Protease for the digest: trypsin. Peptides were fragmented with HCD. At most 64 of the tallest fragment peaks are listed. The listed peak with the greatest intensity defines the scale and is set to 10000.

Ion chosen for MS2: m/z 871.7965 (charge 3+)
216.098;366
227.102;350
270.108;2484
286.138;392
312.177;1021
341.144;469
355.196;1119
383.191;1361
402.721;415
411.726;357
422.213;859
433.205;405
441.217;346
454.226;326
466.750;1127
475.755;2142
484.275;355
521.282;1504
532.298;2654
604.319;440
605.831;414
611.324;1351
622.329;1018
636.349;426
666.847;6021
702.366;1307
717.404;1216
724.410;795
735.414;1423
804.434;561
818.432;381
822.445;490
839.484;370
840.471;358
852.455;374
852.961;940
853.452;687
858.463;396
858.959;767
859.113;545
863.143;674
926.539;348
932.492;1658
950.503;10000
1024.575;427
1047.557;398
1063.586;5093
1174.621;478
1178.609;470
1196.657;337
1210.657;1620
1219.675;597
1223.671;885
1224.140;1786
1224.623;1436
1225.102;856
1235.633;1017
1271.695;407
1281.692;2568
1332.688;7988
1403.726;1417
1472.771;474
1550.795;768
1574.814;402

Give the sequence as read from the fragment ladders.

The precursor, m/z 871.7965 with charge state 3+, has neutral mass 2612.368 Da.

The y ladder begins at 19.018 (water plus a proton) and is read from the C-terminus:
y2 312.177: +293.159 = possibly H + R (order not shown)
y3 441.217: +129.040 = E
y5 611.324: +170.107 = possibly A + V, or G + L/I (order not shown)
y6 724.410: +113.086 = L/I
y7 853.452: +129.042 = E
y? 1178.609: +325.157 = an unassigned stretch
y? 1235.633: +57.024 = G
y? 1332.688: +97.055 = P
y? 1403.726: +71.038 = A
End of the y ladder to MH+: 1209.65 = an unassigned stretch

b ladder, starting at 1.007 for a proton, read from the N-terminus:
b? 422.213: +421.206 = an unassigned stretch
b? 521.282: +99.069 = V
b? 622.329: +101.047 = T
b? 735.414: +113.085 = L/I
b? 822.445: +87.031 = S
b? 950.503: +128.058 = Q
b? 1063.586: +113.083 = L/I
b? 1210.657: +147.071 = F
b? 1281.692: +71.035 = A
b? 1550.795: +269.103 = an unassigned stretch

Given the precursor mass, the b ion at 1550.795 and the y ion at 1178.609 break bonds that are 115.02 apart: D
Given the precursor mass, the b ion at 1550.795 and the y ion at 853.452 break bonds that are 210.14 apart: possibly L/I + P (order not shown)

Reading, N- to C-terminus: <421.206>VTLSQLFAPGD<210.14>EL<170.107>E<293.159> (unresolved stretches are given as masses). Mass does not tell L from I, so L stands for either.

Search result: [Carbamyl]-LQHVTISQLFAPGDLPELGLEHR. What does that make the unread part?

Gap 421.206 -> [Carbamyl]-LQH (421.207)
Gap 210.14 -> LP (210.137)
Gap 170.107 -> GL (170.106)
Gap 293.159 -> HR (293.160)
The whole peptide comes to 2612.371 Da, against 2612.368 measured.

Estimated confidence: very strong
Fragment matches:
ion	m/z
b8+	950.503
y12+	1332.688
y12++	666.847
b9+	1063.586
b9++	532.298
b11+	1281.692
internal-PGD	270.108
b8++	475.755
b8-H2O+	932.492
b10+	1210.657
b4+	521.282
b6+	735.414
y13+	1403.726
internal-PGDL	383.191
y5+	611.324
y13++	702.366
b6-H2O+	717.404
b8-H2O++	466.750
y2+	312.177
b5+	622.329
y11+	1235.633
b3+	422.213
y6+	724.410
b14+	1550.795
y7+	853.452
b7-H2O+	804.434
b7+	822.445
y10+	1178.609
internal-APGD	341.144
b5-H2O+	604.319
b7-H2O++	402.721
b10++	605.831
internal-GDL	286.138
internal-SQ	216.098
b7++	411.726
internal-PE	227.102
y3+	441.217